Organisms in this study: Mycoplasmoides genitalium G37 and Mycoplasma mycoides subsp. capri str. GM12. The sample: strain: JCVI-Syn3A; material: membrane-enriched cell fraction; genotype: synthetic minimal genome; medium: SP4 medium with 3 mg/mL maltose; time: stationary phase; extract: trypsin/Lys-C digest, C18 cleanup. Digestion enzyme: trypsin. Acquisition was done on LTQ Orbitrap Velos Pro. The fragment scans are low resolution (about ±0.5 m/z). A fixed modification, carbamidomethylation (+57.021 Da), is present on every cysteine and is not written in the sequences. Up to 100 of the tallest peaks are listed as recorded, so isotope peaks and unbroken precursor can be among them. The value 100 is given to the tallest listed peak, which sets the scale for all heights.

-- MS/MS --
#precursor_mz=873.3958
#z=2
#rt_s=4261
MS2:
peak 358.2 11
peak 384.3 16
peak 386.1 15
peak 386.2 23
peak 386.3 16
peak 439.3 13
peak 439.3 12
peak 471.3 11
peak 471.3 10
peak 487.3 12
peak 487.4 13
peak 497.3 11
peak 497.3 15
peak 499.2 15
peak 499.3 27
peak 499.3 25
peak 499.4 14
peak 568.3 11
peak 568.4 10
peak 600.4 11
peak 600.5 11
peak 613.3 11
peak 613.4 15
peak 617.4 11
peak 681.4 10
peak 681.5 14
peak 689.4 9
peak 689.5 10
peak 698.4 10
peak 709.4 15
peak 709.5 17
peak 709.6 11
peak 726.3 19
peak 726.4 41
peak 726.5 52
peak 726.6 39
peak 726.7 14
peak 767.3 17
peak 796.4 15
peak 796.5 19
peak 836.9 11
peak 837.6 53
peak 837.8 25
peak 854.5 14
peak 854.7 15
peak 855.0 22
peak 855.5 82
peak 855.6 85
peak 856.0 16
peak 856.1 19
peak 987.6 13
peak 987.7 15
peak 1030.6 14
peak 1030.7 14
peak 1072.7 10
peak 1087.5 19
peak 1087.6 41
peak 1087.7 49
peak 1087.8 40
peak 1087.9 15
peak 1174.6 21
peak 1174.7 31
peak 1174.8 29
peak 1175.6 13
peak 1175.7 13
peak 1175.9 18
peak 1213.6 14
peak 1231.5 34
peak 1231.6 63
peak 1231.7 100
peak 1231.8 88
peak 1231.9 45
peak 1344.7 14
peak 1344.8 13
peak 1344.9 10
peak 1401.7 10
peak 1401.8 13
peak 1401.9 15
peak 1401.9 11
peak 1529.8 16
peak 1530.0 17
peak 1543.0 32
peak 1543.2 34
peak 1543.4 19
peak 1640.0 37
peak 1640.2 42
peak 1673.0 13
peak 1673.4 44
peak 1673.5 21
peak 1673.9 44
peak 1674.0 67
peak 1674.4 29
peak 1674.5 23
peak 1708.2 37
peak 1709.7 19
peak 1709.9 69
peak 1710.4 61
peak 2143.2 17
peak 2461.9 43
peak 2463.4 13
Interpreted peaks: {"439.3": "y3", "568.3": "y4", "681.5": "y5", "796.5": "y6", "1030.7": "y8", "1087.7": "y9", "1174.7": "y10", "1231.7": "y11", "1344.7": "y12", "1401.9": "y13", "1530.0": "y15", "1213.6": "y11-H2O", "384.3": "b5-H2O", "497.3": "b6-H2O", "698.4": "b9-H2O", "487.4": "a6"}
Likeliest peptide: ESGAGLGSGFSDLEYEK
Chance of being right: 90%
Chemical formula: C75H112N18O30
Calculated mass: 1744.7792 Da
Mass error: -1.2 ppm
Share of listed intensity explained: 15%
Cleavages seen: 11 of 16
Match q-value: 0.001
Precursor neutral mass: 1744.777 Da
Peptide ends: one end was not made by the enzyme